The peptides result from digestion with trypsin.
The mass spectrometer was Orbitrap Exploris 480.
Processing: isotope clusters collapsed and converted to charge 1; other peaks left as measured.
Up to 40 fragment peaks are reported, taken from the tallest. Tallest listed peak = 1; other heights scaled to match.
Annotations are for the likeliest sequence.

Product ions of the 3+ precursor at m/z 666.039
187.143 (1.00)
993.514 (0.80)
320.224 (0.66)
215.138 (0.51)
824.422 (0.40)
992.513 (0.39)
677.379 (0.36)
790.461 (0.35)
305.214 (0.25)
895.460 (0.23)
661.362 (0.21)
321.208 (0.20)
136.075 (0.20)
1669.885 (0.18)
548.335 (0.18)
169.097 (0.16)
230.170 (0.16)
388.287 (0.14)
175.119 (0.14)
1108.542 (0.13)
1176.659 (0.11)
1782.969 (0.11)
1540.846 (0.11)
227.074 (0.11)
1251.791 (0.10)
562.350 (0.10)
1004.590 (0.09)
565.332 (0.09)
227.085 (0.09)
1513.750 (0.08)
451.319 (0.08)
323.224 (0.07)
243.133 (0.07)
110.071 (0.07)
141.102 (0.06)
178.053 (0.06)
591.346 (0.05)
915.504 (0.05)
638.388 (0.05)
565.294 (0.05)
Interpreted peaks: 175.119 = y1, 661.362 = y6, 824.422 = y7, 895.460 = y8, 992.513 = y9, 215.138 = b2, 1004.590 = b6, 187.143 = a2, 677.379 = EK(tmtpro)D internal, 790.461 = IEK(tmtpro)D internal, 136.075 = imm(Y), 305.214 = cleaved tag
Candidate peptides:
  TLIEK(tmtpro)DPAYSQVTAR [90%]
PTMs: a TMTpro tag on K5
Chemical formula: C82[13C]7H147N21[15N]2O28
Theoretical neutral mass: 1995.0961 Da
Intensity explained: 50%
Backbone bonds with an ion: 6 of 14
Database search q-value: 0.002
Neutral mass: 1995.095 Da